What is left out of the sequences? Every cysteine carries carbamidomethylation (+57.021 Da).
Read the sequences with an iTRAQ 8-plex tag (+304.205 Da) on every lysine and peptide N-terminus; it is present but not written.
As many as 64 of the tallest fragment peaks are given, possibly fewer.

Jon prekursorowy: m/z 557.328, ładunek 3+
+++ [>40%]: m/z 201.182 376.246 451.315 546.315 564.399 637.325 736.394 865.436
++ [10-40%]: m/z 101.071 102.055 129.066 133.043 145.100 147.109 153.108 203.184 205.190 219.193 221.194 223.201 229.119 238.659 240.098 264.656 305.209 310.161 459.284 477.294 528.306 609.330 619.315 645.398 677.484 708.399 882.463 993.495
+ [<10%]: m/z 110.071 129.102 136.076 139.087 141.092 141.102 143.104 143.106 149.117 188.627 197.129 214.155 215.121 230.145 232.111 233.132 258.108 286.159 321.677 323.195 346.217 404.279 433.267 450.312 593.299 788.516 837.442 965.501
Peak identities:
- 101.071: Imm-Q
- 102.055: Imm-E
- 133.043: Imm-C(cam)
- 229.119: int VE
- 240.098: int EQ-H2O
- 258.108: int EQ
- 305.209: cleaved tag
- 376.246: b(1)
- 451.315: y(1)
- 459.284: b(2)-H2O
- 477.294: b(2)
- 564.399: y(2)
- 609.330: a(3)
- 619.315: b(3)-H2O
- 637.325: b(3)
- 677.484: y(3)
- 708.399: a(4)
- 736.394: b(4)
- 788.516: y(4)-NH3
- 837.442: a(5)
- 865.436: b(5)
- 965.501: a(6)
- 993.495: b(6)
Hits:
  ATCVEQILK (very high, 99%)
Modifications: only the fixed ones
Backbone bonds with an ion: 8 of 8
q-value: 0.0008

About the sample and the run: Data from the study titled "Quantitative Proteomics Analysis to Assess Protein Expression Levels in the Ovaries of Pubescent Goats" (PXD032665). Source organism: Capra hircus. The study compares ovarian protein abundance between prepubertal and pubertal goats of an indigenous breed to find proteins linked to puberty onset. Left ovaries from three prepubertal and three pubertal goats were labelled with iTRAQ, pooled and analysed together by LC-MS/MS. Recorded for this sample: strain: Anhui white goat; material: ovary; itraq mix: prepubertal and pubertal ovaries. Digested with trypsin. Source instrument: Q Exactive HF.